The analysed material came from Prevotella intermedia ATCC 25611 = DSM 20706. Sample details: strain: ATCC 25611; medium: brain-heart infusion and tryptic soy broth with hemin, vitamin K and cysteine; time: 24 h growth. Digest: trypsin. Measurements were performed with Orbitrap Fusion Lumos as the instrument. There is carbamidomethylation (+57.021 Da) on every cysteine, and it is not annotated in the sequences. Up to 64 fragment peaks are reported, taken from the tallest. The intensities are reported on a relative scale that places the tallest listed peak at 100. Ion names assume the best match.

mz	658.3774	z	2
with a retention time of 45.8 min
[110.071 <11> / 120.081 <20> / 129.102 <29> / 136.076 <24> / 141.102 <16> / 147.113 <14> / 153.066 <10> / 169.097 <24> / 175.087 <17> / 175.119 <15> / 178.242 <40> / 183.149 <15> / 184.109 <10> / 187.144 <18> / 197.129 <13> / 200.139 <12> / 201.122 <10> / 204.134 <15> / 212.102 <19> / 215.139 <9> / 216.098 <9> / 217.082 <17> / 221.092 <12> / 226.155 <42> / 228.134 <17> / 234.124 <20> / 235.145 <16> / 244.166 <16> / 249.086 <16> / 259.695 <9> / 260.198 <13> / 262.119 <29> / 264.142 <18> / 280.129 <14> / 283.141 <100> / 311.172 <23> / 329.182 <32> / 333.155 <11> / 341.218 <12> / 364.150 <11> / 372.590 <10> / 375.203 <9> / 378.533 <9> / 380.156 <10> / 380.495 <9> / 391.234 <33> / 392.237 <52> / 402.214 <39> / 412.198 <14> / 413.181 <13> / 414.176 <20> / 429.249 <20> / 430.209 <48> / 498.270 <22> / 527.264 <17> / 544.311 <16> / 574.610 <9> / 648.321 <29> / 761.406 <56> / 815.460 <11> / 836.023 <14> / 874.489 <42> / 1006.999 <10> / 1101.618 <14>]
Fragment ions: 147.113 -> y1 +K, 204.134 -> y2 +G, 648.321 -> y6, 761.406 -> y7 +L, 874.489 -> y8 +L, 1101.618 -> y10 +NL, 215.139 -> b2 +LT, 329.182 -> b3 +N, 129.102 -> y1-H2O, 197.129 -> b2-H2O, 311.172 -> b3-H2O, 187.144 -> a2, 341.218 -> int(NLL)
Rank 1: LTNLLLSDIEGK
Conf.: 0.99
Modified residues: none | Molecular formula: C58H102N14O20 | Mass error: +0.6 ppm | Intensity explained: 23% | Bond coverage: 7 of 11 | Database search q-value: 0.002 | Observed mass: 1314.740 Da | Residues whose order the peaks leave open: L1-T2, S7-E10